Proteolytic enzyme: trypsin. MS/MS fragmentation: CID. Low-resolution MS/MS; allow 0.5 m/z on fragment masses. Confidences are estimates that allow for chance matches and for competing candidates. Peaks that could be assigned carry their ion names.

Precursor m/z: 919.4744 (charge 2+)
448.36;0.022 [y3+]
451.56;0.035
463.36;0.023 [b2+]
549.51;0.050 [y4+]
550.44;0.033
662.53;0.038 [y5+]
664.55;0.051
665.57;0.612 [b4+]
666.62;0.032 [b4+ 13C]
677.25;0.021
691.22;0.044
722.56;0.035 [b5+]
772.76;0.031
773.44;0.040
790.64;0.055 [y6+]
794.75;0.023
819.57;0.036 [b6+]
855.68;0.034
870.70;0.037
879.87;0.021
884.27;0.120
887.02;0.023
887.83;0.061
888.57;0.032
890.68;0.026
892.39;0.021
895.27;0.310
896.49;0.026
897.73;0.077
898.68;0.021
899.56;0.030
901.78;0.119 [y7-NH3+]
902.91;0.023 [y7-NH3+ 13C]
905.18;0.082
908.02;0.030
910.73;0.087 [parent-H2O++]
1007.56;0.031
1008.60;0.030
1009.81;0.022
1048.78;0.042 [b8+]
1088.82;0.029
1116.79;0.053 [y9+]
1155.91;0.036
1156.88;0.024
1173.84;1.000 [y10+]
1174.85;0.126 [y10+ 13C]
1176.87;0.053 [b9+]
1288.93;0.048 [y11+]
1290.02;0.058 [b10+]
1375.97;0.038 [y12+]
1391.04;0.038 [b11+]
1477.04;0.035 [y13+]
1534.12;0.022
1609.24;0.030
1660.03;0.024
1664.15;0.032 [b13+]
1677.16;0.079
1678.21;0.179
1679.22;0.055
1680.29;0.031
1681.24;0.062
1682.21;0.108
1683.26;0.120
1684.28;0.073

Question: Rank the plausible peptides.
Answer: (tmtpro)-GTSDGPTQQLTWSR
P(correct): 99%

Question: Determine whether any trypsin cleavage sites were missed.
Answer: No site was missed.

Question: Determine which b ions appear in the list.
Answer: b2, b4, b5, b6, b8, b9, b10, b11 and b13.

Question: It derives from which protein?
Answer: B-lymphocyte antigen CD19 (CD19, P15391), residues 41 to 54.

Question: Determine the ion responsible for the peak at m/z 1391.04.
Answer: mz=1391.04; ion=b11+; description=the first 11 residues (GTSDGPTQQLT), charge 1+